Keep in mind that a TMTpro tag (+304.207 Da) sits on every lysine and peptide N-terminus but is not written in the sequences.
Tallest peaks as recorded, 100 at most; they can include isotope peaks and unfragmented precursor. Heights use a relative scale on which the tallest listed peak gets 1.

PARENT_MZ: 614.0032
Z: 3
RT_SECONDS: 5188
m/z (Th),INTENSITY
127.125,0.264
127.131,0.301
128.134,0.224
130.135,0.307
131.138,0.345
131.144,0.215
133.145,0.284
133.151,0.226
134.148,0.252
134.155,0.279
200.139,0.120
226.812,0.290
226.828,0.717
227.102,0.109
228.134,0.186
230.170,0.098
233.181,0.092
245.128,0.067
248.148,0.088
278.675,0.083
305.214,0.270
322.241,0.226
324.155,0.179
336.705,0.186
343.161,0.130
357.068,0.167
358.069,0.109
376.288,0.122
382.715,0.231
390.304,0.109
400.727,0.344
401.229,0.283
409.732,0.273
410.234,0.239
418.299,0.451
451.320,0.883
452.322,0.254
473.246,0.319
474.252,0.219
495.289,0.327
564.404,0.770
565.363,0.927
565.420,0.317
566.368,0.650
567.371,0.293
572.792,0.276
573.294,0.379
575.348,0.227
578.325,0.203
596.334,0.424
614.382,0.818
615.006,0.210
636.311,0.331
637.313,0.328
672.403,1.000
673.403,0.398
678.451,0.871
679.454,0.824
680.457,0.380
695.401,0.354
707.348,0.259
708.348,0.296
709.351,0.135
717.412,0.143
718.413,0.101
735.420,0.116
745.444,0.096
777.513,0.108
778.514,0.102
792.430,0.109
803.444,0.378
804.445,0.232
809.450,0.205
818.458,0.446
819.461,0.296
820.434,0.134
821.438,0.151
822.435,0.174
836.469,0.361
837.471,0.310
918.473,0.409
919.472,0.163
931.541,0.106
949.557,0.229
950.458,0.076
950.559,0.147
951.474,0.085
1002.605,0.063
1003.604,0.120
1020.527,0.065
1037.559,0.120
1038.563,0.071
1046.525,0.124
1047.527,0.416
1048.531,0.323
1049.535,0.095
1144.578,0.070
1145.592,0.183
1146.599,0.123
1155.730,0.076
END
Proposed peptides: {"W[+3.9949]TVNLDMPSLSLR": "90%"}
Modifications: oxidation to kynurenine on W1
Formula: C75[13C]7H135N19[15N]2O24S
Mass error: -0.4 ppm
Matched intensity: 32%
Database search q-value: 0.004
Assignments:
127.125: reporter ion
127.131: reporter ion
128.134: reporter ion
130.135: reporter ion
131.138: reporter ion
131.144: reporter ion
133.145: reporter ion
133.151: reporter ion
134.148: reporter ion
134.155: reporter ion
305.214: intact tag
336.705: y6(2+)
343.161: NLD internal
495.289: b1
573.294: y10(2+)
575.348: y5
578.325: b2-H2O
596.334: b2
672.403: y6
673.403: y6 13C
695.401: b3
792.430: b4-NH3
803.444: y7
804.445: y7 13C
809.450: b4
918.473: y8
919.472: y8 13C
1020.527: b6-NH3
1037.559: b6
1038.563: b6 13C
1145.592: y10
1146.599: y10 13C

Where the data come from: Enzyme: trypsin. The data come from Orbitrap Fusion Lumos.